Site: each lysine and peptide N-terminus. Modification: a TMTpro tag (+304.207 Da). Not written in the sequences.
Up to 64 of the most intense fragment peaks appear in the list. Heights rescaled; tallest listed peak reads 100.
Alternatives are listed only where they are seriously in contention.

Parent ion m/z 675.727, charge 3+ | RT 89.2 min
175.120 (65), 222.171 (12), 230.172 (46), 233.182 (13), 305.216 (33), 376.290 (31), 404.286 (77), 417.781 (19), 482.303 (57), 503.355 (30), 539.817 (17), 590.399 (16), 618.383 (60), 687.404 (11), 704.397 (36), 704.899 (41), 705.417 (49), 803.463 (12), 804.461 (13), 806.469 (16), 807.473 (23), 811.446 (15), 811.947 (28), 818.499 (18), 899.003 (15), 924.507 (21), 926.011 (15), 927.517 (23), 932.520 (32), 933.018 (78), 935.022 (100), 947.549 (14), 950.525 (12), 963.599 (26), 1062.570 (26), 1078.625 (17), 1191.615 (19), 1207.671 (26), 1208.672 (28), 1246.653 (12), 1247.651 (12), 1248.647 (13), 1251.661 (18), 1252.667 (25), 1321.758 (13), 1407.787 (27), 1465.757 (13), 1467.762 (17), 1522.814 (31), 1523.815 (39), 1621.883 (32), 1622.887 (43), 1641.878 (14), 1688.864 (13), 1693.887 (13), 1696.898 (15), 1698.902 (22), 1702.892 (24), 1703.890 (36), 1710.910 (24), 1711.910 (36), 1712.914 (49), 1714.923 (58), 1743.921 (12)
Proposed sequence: VVDSIEDEVQKR
Match probability: 0.99
Competing matches: none
PTMs: only the fixed ones; Elemental formula: C75[13C]14H151N19[15N]4O29; Theoretical neutral mass: 2024.1399 Da; Explained intensity: 52%; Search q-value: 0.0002; Precursor neutral mass: 2024.159 Da
Assigned peaks:
175.120 65 y1
222.171 12 ?
230.172 46 ?
233.182 13 ?
305.216 33 tag ion
376.290 31 a1
404.286 77 b1
417.781 19 y4(2+)
482.303 57 y5(2+)
503.355 30 b2
539.817 17 y6(2+)
590.399 16 y2-17
618.383 60 b3
687.404 11 b4-18
704.397 36 y9(2+)
704.899 41 y9(2+)+i
705.417 49 b4
803.463 12 ?
804.461 13 ?
806.469 16 ?
807.473 23 ?
811.446 15 y11(2+)
811.947 28 y11(2+)+i
818.499 18 b5
899.003 15 ?
924.507 21 ?
926.011 15 ?
927.517 23 ?
932.520 32 ?
933.018 78 ?
935.022 100 ?
947.549 14 b6
950.525 12 ?
963.599 26 y5
1062.570 26 b7
1078.625 17 y6
1191.615 19 b8
1207.671 26 y7
1208.672 28 y7+i
1246.653 12 ?
1247.651 12 ?
1248.647 13 ?
1251.661 18 ?
1252.667 25 ?
1321.758 13 ?
1407.787 27 y9
1465.757 13 ?
1467.762 17 ?
1522.814 31 y10
1523.815 39 y10+i
1621.883 32 y11
1622.887 43 y11+i
1641.878 14 ?
1688.864 13 ?
1693.887 13 ?
1696.898 15 ?
1698.902 22 ?
1702.892 24 ?
1703.890 36 ?
1710.910 24 ?
1711.910 36 ?
1712.914 49 ?
1714.923 58 ?
1743.921 12 ?

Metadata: The material is from Mus musculus. Sample details: run type: fraction series; material: cerebellum; fraction: 54. enzyme=trypsin. Acquired on Orbitrap Exploris 480 with HCD.